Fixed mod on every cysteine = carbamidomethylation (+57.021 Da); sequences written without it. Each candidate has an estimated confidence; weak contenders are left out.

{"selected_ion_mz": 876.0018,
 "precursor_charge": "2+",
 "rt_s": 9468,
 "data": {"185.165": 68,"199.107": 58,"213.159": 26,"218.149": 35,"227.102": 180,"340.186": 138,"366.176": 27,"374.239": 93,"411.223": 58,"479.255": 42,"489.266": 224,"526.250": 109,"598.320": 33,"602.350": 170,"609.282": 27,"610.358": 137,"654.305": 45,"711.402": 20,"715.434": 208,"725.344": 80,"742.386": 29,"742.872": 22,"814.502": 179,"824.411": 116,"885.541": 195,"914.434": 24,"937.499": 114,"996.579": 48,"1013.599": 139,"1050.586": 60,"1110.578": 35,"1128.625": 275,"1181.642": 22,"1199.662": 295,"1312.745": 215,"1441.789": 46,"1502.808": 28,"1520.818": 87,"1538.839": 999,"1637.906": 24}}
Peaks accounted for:
- y2 +AK, 218.149
- y4 +GV, 374.239
- y5 +N[Deamidated], 489.266
- y6 +L, 602.350
- y7 +I, 715.434
- y8 +V, 814.502
- y9 +A, 885.541
- y10 +Q, 1013.599
- y11 +D, 1128.625
- y12 +A, 1199.662
- y13 +L, 1312.745
- y14 +E, 1441.789
- y15 +P, 1538.839
- y16 +V, 1637.906
- b2 +LV, 213.159
- b9, 937.499
- y10-NH3, 996.579
- y12-H2O, 1181.642
- y15-H2O, 1520.818
- a2, 185.165
- internal PE-CO, 199.107
- internal PE, 227.102
- internal PEL, 340.186
- internal PELA, 411.223
- internal PELAD, 526.250
- internal PELADQ, 654.305
Likeliest peptide: LVPELADQAVILN[Deamidated]GVAK [very strong, 99%]
Calculated monoisotopic mass: 1749.9877 Da | Share of listed intensity explained: 86% | Bond coverage: 14 of 16 | Measured neutral mass: 1749.989 Da | Residues whose order the peaks leave open: G14-V15, A16-K17

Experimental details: The material is from Schaalia odontolytica. Cells grown 24 h in BHI; SDS boiling, freeze-thaw and washes to purify cell walls; mutanolysin release of cell wall proteins; FASP trypsin digestion; C18 cleanup; nanoLC-MS/MS on Orbitrap Fusion. Sample conditions: material: cell wall; medium: brain heart infusion (BHI) broth; time: 24 h growth; extract: mutanolysin-released cell wall proteins. The proteins underwent trypsin digestion. Instrument used: Orbitrap Fusion.